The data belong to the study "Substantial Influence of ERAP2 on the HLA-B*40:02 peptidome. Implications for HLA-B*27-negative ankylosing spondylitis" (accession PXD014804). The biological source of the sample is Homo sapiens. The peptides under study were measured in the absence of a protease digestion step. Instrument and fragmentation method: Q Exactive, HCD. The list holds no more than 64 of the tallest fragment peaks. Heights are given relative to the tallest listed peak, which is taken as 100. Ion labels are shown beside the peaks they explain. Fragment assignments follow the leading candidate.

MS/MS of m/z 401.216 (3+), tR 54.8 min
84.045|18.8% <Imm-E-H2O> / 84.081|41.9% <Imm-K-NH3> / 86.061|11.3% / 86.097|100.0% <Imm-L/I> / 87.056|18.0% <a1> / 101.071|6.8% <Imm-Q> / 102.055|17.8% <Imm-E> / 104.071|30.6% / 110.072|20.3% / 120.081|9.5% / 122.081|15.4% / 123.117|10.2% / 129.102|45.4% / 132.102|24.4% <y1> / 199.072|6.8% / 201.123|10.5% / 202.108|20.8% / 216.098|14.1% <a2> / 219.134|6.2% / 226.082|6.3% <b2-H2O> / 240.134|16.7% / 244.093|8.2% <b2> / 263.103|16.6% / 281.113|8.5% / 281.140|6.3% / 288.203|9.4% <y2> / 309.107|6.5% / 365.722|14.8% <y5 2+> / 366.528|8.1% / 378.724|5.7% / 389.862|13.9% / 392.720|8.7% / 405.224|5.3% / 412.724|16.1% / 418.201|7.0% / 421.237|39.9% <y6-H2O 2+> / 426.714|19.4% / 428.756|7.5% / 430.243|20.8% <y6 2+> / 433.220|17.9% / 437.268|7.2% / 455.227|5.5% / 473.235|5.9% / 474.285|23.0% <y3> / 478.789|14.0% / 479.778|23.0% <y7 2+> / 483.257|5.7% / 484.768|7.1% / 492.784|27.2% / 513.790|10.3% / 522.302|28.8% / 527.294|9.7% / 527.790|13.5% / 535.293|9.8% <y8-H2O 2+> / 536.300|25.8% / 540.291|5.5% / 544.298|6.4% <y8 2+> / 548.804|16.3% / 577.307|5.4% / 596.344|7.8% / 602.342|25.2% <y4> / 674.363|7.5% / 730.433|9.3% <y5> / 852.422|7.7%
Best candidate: NEVEKQWRL (near certain)
Modified residues: none
Elemental formula: C53H84N16O16
Explained intensity: 44%
Bonds covered: 8 of 8
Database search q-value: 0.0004
Protein: Ninjurin-2 (NINJ2, Q9NZG7)
Taxon: Homo sapiens
Observed mass: 1200.626 Da
Stretches of unproven order: none